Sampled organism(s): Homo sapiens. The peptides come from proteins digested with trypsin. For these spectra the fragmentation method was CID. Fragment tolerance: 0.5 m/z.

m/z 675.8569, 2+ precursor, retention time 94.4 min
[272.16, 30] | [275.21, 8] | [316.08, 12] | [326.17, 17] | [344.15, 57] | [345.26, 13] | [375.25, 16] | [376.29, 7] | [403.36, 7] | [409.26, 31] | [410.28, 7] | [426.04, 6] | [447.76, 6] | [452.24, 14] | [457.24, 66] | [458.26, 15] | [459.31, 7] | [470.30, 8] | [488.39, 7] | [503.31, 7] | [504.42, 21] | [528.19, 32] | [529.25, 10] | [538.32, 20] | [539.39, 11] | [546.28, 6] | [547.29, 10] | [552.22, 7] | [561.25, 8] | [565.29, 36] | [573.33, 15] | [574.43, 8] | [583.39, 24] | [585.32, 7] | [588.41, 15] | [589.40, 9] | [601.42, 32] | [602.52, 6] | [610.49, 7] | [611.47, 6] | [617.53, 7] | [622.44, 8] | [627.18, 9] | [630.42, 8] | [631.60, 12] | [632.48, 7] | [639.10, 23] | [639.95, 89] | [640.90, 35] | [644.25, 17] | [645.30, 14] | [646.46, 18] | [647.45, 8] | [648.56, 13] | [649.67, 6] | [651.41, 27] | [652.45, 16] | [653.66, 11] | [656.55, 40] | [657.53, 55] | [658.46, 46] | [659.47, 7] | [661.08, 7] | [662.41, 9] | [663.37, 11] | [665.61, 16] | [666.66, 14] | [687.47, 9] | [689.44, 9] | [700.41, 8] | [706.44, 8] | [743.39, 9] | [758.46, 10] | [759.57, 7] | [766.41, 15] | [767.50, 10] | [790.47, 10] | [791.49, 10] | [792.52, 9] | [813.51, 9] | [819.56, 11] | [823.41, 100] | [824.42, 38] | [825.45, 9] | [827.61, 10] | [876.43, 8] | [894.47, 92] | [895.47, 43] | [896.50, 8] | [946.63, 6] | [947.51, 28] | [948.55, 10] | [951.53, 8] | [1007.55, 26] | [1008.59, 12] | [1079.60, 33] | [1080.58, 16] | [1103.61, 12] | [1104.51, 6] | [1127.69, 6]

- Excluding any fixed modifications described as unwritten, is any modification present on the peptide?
  Yes, the peptide is modified: formylation on the N-terminus.

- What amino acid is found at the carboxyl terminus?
  R, that is, arginine.

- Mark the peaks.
  272.16 y2, 409.26 y3, 538.32 y4, 651.41 y5, 766.41 y6, 823.41 y7, 894.47 y8, 447.76 y8^2, 1007.55 y9, 504.42 y9^2, 344.15 b3, 457.24 b4, 528.19 b5, 585.32 b6, 700.41 b7, 813.51 b8, 1079.60 b10, 876.43 y8-H2O, 1103.61 y10-NH3, 326.17 b3-H2O, 410.28 y3 M+1, 458.26 b4 M+1, 529.25 b5 M+1, 824.42 y7 M+1, 895.47 y8 M+1, 1008.59 y9 M+1, 1080.58 b10 M+1, 1104.51 y10-NH3 M+1

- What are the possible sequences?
  (+27.99)-TTLLAGDIEHPR
Chance of being right: 90%

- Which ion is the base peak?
  The annotation at m/z 823.41 is y7, which stands for the last 7 residues (GDIEHPR), charge 1+.